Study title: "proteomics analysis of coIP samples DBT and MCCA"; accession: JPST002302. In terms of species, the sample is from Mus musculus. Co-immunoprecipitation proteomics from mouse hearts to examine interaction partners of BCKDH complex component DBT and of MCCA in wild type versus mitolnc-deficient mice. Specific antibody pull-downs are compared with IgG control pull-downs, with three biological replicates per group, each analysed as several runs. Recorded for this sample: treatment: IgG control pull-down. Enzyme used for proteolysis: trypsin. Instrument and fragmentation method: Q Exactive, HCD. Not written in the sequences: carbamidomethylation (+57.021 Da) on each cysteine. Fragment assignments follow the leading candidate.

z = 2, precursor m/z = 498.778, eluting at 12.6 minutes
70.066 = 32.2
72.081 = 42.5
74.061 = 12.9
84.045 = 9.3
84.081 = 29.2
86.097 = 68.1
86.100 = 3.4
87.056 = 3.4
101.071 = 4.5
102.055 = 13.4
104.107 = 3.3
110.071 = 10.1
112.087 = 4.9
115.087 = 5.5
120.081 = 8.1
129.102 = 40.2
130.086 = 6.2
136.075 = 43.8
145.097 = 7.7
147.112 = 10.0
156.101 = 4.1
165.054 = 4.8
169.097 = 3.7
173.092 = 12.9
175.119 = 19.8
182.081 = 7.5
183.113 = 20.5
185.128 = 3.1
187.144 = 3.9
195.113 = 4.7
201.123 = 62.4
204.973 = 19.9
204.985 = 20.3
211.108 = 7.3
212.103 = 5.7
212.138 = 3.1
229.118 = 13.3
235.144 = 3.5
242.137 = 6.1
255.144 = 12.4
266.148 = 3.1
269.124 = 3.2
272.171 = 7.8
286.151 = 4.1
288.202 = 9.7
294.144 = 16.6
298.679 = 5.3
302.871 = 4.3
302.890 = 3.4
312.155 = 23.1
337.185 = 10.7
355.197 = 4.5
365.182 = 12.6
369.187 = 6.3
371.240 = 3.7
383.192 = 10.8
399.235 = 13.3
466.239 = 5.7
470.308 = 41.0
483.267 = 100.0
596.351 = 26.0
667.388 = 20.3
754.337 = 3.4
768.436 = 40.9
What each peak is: 175.119 (y1 +R), 272.171 (y2 +P), 483.267 (y4 +PN), 242.137 (y4^2), 596.351 (y5 +L), 298.679 (y5^2), 667.388 (y6 +A), 768.436 (y7 +T), 229.118 (b2 +EV), 255.144 (y2-NH3), 369.187 (y3-NH3), 466.239 (y4-NH3), 211.108 (b2-H2O), 312.155 (b3-H2O), 383.192 (b4-H2O), 102.055 (a1), 201.123 (a2), 145.097 (int. TA-CO), 173.092 (int. TA), 185.128 (int. AL), 212.103 (int. PN), 70.066 (immonium P), 72.081 (immonium V), 74.061 (immonium T), 84.045 (immonium E-H2O), 86.097 (immonium L/I), 87.056 (immonium N), 112.087 (immonium R-NH3)
Ranking: {"EVTALPNPR": "99%"}
Modified residues: none
Calculated monoisotopic mass: 995.5400 Da
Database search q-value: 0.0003
Protein match: Perilipin-1 (Plin1, Q8CGN5)
Protein positions: 323-331
Organism: Mus musculus
Observed mass: 995.541 Da
Residues whose order the peaks leave open: E1-V2, P6-N7